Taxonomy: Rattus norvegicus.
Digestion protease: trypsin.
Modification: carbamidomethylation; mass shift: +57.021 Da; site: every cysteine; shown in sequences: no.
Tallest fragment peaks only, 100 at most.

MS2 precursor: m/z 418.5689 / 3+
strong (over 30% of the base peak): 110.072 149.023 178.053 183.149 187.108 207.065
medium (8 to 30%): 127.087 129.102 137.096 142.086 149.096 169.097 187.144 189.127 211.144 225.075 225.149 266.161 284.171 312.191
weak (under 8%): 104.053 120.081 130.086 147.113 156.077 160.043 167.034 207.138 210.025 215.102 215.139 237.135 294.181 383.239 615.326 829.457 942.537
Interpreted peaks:
147.113	y1+
284.171	y2+
383.239	y3+
615.326	y5+
829.457	y7+
942.537	y8+
215.102	b2+
129.102	y1-H2O+
130.086	y1-NH3+
266.161	y2-H2O+
187.108	a2+
294.181	internal PLT-H2O
312.191	internal PLT
104.053	imm(M)
110.072	imm(H)
Peptide: DVPLTLTMVHK
Confidence: 99%
Competing matches: none
Mods: none | Calculated mass: 1252.6849 Da | Precursor error: -0.1 ppm | Explained intensity: 38% | Cleavages seen: 7 of 10 | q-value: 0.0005